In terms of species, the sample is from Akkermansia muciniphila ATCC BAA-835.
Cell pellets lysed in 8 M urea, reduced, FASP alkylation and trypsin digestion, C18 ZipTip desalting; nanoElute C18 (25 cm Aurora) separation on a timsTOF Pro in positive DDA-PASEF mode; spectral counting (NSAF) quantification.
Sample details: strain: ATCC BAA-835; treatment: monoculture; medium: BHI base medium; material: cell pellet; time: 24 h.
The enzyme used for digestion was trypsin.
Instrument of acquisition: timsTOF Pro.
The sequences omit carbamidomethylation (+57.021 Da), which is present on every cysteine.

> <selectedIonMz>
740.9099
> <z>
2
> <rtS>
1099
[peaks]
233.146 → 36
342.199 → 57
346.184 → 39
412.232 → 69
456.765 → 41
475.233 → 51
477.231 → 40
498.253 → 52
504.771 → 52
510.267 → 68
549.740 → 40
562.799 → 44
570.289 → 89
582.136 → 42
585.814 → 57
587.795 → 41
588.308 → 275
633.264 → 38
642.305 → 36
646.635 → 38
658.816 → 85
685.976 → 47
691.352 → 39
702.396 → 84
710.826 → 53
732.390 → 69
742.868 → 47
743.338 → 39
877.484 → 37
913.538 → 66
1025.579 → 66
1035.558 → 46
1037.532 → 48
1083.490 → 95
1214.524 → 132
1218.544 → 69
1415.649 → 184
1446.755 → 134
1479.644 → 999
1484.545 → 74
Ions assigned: [(346.184, "y3 +NGR"), (475.233, "y4 +E"), (588.308, "y5 +L"), (1025.579, "y9"), (342.199, "b3 +EIV"), (570.289, "b5 +NN"), (504.771, "y9-17(2+)"), (732.390, "precursor-17(2+)")]
Candidate: EIVNNPLILENGR 60%; EIVNNPLLLENGR 35%
The I/L forms fit the peaks equally well.
Precursor neutral mass: 1479.805 Da